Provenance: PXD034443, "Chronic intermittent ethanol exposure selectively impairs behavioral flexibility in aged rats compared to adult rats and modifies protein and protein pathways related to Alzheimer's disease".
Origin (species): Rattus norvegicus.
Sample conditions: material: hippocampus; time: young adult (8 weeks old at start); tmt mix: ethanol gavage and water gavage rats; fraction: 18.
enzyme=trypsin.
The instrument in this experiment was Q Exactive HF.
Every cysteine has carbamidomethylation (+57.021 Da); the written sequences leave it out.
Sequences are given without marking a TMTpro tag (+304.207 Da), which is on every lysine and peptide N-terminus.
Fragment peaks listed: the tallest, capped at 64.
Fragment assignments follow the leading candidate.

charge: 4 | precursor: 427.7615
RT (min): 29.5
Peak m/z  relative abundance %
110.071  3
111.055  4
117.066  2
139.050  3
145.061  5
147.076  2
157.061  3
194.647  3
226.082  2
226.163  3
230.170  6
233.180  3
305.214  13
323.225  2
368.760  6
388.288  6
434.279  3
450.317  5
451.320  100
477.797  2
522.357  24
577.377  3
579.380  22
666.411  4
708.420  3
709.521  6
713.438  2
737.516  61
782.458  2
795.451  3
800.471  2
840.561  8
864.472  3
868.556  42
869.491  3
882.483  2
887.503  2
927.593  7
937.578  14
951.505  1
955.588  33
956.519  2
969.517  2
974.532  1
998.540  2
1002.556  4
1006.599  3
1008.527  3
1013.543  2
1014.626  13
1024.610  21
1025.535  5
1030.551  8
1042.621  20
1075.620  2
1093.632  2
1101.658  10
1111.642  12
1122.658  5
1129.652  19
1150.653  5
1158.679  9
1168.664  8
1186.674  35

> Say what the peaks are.
y1 +K at 451.320, y1++ at 226.163, y2 +A at 522.357, y3 +G at 579.380, y4 +S at 666.411, b1 +K at 737.516, b2 +M at 868.556, b3 +S at 955.588, b4 +S at 1042.621, b5 +S at 1129.652, b6 +G at 1186.674, b3-H2O at 937.578, b4-H2O at 1024.610, b5-H2O at 1111.642, b6-H2O at 1168.664, a1 at 709.521, a2 at 840.561, a3 at 927.593, a4 at 1014.626, a5 at 1101.658, a6 at 1158.679, internal SG-CO at 117.066, internal SG at 145.061, cleaved tag at 305.214

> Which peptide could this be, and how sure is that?
- KMSSSGAK (near certain, 99%)

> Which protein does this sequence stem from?
2',3'-cyclic-nucleotide 3'-phosphodiesterase (Cnp, P13233), residues 20 to 27.